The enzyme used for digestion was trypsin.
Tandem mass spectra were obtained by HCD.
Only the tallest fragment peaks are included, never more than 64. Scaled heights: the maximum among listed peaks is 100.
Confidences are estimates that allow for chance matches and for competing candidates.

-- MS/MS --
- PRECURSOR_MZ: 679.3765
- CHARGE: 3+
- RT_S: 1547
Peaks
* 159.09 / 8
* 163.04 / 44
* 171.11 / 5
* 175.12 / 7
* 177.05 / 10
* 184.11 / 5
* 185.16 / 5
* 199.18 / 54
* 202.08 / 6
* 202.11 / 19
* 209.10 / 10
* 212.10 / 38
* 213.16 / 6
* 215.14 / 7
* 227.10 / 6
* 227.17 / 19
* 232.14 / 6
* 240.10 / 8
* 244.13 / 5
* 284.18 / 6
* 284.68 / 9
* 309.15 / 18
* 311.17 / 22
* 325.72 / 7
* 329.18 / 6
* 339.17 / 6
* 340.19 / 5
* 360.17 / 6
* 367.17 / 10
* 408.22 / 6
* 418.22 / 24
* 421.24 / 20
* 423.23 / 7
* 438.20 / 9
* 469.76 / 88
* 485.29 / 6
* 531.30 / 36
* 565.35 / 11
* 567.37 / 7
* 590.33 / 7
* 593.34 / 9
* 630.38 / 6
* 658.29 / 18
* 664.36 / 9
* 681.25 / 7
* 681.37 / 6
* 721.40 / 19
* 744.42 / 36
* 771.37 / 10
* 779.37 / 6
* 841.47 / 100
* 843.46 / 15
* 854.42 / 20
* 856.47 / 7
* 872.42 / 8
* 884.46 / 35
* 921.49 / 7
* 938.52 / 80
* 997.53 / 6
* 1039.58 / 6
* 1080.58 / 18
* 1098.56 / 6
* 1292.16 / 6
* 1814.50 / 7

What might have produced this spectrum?
LISAAHAGYLTPPNVIWGR
Confidence: 99%

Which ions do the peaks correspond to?
- 159.09: immonium W
- 175.12: y1
- 184.11: int(PN-CO)
- 185.16: int(VI-CO)
- 199.18: a2
- 209.10: int(AH)
- 212.10: int(PN)
- 213.16: int(VI)
- 215.14: int(LT)
- 227.17: b2
- 232.14: y2
- 309.15: int(PPN)
- 311.17: int(PNV)
- 367.17: int(SAAH)
- 408.22: int(PPNV)
- 418.22: y3
- 421.24: y7 2+
- 469.76: y8 2+
- 531.30: y4
- 593.34: b6
- 630.38: y5
- 721.40: b8
- 744.42: y6
- 841.47: y7
- 856.47: a9
- 884.46: b9
- 921.49: y8-NH3
- 938.52: y8
- 1080.58: b11-H2O